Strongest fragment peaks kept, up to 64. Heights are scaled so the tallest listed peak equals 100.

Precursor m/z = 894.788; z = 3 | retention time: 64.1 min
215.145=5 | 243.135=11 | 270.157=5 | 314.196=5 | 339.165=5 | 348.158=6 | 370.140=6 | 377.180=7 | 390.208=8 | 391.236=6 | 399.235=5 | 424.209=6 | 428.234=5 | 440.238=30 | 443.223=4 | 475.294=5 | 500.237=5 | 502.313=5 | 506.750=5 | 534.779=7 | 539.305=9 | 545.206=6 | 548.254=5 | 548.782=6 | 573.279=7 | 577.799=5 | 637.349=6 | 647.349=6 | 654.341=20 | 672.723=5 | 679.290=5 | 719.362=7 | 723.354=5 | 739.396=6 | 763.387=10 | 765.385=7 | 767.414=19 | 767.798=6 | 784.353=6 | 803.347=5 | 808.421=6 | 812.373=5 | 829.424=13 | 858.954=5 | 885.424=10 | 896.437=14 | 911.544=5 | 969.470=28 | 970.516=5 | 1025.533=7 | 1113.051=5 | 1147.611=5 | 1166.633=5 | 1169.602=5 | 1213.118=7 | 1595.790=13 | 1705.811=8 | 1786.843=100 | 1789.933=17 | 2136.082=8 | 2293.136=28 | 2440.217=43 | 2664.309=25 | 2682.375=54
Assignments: b2 at 243.135; y5 2+ at 270.157; b3 at 390.208; y4 at 440.238; b4-H2O at 443.223; y10 2+ at 534.779; y5 at 539.305; y6 at 654.341; y7 at 767.414; y15 2+ at 829.424; y9 at 969.470; b9 at 1025.533; b20-H2O 2+ at 1113.051; y11 at 1169.602; y21 at 2293.136; y22 at 2440.217; precursor at 2682.375
ID: ELFASLNLHPYDLTVDSLDVHAGR (good, 90%)
Molecular formula: C120H184N32O38 | Calculated monoisotopic mass: 2681.3449 Da | Cleavages seen: 10 of 23 | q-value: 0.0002 | Observed mass: 2681.342 Da | Order not fixed by the main ion series: E1-L2, A4-H9, P10-L13, D16-S17, H21-R24

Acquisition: Sample conditions: extract: PBS wash with protease inhibitors. The proteins had been digested by trypsin. The instrument used was timsTOF Pro.